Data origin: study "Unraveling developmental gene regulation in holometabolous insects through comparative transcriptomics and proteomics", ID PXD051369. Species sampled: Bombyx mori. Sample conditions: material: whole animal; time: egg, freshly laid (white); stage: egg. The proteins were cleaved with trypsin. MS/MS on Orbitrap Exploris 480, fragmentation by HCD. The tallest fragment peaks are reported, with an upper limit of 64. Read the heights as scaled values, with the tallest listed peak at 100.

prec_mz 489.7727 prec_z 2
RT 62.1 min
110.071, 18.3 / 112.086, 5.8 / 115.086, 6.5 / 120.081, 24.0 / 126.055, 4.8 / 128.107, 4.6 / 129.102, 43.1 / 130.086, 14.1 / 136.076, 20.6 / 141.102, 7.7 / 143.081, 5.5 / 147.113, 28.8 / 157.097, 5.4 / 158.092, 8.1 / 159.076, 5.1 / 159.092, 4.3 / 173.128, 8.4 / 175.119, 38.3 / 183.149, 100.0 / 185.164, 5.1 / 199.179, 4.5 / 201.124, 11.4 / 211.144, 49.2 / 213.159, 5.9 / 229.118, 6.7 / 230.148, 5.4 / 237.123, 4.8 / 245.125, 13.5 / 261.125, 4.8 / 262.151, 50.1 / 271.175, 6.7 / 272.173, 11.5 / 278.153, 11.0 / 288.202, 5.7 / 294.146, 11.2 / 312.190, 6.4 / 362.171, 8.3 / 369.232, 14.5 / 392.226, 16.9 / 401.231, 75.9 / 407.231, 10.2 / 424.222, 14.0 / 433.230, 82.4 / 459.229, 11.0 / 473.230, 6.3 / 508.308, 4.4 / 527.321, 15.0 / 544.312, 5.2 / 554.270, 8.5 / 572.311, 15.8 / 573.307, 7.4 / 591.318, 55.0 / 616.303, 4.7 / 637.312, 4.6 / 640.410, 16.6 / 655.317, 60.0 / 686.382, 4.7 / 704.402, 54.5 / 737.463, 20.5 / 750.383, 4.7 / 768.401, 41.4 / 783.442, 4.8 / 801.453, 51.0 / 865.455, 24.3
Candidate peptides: {"IPLTM[Oxidation]LM[Oxidation]K": "very strong, 99%"}
PTMs: oxidation on M5 and oxidation on M7
Calculated mass: 977.5290 Da
Precursor mass error: +1.9 ppm
Share of listed intensity explained: 64%
Backbone bonds with an ion: 7 of 7
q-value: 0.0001
Residues whose order the peaks leave open: none
Fragment assignments:
m/z 129.102: y1-H2O
m/z 130.086: y1-NH3
m/z 147.113: y1
m/z 183.149: a2
m/z 211.144: b2
m/z 230.148: y2-CH4SO
m/z 294.146: y2
m/z 312.190: int(PLT)
m/z 401.231: y7-CH4SO²⁺
m/z 407.231: y3
m/z 424.222: y7-H2O²⁺
m/z 433.230: y7²⁺
m/z 459.229: int(PLTM[Oxidation])
m/z 554.270: y4
m/z 572.311: b5
m/z 591.318: y5-CH4SO
m/z 637.312: y5-H2O
m/z 655.317: y5
m/z 704.402: y6-CH4SO
m/z 750.383: y6-H2O
m/z 768.401: y6
m/z 801.453: y7-CH4SO
m/z 865.455: y7